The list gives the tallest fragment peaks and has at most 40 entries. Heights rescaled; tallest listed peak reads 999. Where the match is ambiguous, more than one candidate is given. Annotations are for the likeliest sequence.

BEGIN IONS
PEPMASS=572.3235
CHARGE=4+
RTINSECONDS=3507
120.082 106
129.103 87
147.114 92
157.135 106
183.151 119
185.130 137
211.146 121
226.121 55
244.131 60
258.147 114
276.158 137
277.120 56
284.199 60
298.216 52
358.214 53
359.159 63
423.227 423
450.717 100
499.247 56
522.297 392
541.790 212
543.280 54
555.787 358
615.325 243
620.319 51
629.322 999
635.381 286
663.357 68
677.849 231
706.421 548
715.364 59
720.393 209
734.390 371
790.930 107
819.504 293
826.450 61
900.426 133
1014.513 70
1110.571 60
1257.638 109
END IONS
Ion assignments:
* 147.114 = y1+ +K
* 276.158 = y2+ +E
* 423.227 = y3+ +F
* 522.297 = y4+ +V
* 635.381 = y5+ +L
* 706.421 = y6+ +A
* 819.504 = y7+ +L
* 244.131 = b2+ +DK
* 359.159 = b3+ +D
* 543.280 = b5+ +AI
* 900.426 = b8+ +YGH
* 450.717 = b8++
* 499.247 = b9++ +P
* 1110.571 = b10+ +L
* 555.787 = b10++
* 1257.638 = b11+ +F
* 629.322 = b11++
* 677.849 = b12++ +P
* 734.390 = b13++ +L
* 790.930 = b14++ +L
* 826.450 = b15++ +A
* 129.103 = y1-H2O+
* 258.147 = y2-H2O+
* 226.121 = b2-H2O+
* 620.319 = b11-H2O++
* 157.135 = int(AI-CO)
* 183.151 = int(PL-CO)
* 185.130 = int(AI)
* 211.146 = int(PL)
* 277.120 = int(FE)
* 284.199 = int(ALV)
* 298.216 = int(LLA)
* 358.214 = int(PLF)
* 120.082 = immonium F
Candidates, best first:
1. DKDAIYGHPLFPLLALVFEK (0.99)
Theoretical neutral mass: 2285.2460 Da
Precursor error: +8.3 ppm
Intensity explained: 88%
Taxon: Homo sapiens
Observed mass: 2285.265 Da

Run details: The sample was obtained from Homo sapiens. Digestion enzyme: trypsin. Fragmentation = HCD.